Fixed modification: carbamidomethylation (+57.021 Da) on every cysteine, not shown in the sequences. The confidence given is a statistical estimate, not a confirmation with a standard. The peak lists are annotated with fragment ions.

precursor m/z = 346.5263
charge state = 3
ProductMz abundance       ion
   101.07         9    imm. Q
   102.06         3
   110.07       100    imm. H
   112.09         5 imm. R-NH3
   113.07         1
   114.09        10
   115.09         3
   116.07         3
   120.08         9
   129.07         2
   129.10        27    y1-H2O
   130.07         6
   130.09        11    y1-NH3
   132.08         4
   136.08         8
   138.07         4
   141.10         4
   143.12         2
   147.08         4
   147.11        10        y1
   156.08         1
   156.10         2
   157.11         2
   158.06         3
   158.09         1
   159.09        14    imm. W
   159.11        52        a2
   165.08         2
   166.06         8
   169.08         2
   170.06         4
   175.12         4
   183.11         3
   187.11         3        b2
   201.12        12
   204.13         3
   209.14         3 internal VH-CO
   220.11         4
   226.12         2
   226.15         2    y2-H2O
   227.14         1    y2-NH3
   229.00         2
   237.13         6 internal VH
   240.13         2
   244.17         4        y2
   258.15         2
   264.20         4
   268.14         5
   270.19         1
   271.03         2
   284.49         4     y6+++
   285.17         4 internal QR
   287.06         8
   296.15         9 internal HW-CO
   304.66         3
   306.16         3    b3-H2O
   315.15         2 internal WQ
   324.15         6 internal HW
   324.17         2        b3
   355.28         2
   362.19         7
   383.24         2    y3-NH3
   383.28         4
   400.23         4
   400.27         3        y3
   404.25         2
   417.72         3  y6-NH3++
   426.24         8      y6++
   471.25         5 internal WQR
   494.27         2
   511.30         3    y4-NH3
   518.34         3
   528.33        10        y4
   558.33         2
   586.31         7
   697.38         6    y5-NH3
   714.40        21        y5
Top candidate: SVHWQRPK (0.99)
Modified residues: none | Error: +0.4 ppm | Share of listed intensity explained: 66% | Bonds covered: 6 of 7 | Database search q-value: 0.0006

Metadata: This one is from Rattus norvegicus. Recorded for this sample: method: nanoLC-MS/MS, data-dependent acquisition, label-free. Enzymatic digestion was performed using trypsin.